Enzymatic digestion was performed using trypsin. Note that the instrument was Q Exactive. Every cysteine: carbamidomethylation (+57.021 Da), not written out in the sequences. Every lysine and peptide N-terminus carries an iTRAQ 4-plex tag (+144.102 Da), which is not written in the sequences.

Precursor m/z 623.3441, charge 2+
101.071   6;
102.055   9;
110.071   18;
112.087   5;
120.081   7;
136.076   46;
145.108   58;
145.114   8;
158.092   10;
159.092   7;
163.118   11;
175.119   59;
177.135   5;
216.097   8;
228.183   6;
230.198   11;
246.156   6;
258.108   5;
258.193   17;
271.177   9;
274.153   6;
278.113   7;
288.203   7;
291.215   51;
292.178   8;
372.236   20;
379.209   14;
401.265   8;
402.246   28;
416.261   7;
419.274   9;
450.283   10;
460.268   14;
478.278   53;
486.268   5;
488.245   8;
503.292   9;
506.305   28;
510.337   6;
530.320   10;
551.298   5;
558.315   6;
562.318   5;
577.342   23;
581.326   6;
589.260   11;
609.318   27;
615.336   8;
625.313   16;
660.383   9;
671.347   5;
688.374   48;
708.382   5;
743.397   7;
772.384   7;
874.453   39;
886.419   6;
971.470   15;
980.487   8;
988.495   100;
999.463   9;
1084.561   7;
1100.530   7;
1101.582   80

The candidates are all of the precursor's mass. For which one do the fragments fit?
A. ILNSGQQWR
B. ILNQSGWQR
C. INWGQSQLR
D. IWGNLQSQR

C, i.e. INWGQSQLR. The matched b and y ions number 3 for A, 3 for B, 12 for C and 4 for D.

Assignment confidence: 0.99
Peak identities: 101.071 imm(Q), 112.087 imm(R-NH3), 145.108 cleaved tag, 158.092 y1-NH3, 159.092 imm(W), 175.119 y1, 230.198 a1, 258.193 b1, 271.177 y2-NH3, 288.203 y2, 372.236 b2, 416.261 y3, 486.268 y4-NH3, 503.292 y4, 530.320 a3, 558.315 b3, 615.336 b4, 671.347 y6-NH3, 688.374 y6, 743.397 b5, 874.453 y7, 971.470 y8-NH3, 988.495 y8